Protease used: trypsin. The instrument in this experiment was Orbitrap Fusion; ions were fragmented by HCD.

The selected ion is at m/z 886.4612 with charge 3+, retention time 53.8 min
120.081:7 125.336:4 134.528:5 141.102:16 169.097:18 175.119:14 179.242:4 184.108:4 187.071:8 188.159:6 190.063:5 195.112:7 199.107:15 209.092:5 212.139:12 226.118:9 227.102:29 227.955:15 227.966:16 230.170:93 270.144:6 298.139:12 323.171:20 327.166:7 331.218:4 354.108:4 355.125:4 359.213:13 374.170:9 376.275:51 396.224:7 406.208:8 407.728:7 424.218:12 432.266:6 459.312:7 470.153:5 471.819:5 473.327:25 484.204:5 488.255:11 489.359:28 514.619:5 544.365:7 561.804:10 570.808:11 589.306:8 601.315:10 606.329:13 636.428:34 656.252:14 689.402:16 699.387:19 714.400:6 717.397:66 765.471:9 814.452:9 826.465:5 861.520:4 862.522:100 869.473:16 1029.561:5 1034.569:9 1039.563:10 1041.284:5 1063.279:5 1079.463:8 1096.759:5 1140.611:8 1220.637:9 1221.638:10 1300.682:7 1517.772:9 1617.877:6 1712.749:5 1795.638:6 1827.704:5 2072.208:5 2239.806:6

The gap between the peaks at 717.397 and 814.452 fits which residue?
With a residue mass of 97.053, proline (P) matches the gap of 97.055.

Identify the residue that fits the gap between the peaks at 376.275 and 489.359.
Peak-to-peak difference 113.084; matches leucine or isoleucine (L/I), residue mass 113.084.

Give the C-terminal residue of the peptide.
Lysine (K)

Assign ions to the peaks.
376.28 [y1 +K[+229.1629]] | 489.36 [y2 +I] | 636.43 [y3 +F] | 765.47 [y4 +E] | 862.52 [y5 +P] | 1034.57 [y7 +GD] | 1220.64 [y9 +GE] | 1517.77 [y12 +PAE] | 717.40 [b4] | 814.45 [b5 +P] | 407.73 [b5^2] | 1039.56 [b7 +PQ] | 1140.61 [b8 +T] | 570.81 [b8^2] | 699.39 [b4-H2O] | 561.80 [b8-H2O^2] | 689.40 [a4] | 270.14 [int. TPA] | 298.14 [int. PAE] | 323.17 [int. PPQ] | 327.17 [int. PQT] | 374.17 [int. PEF] | 424.22 [int. PPQT] | 484.20 [int. PAEGE] | 120.08 [imm F] | 230.17 [cleaved tag] | 1221.64 [y9 iso1]

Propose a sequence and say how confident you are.
1. EETK[+229.1629]PPQTPAEGEGDPEFIK[+229.1629] 0.99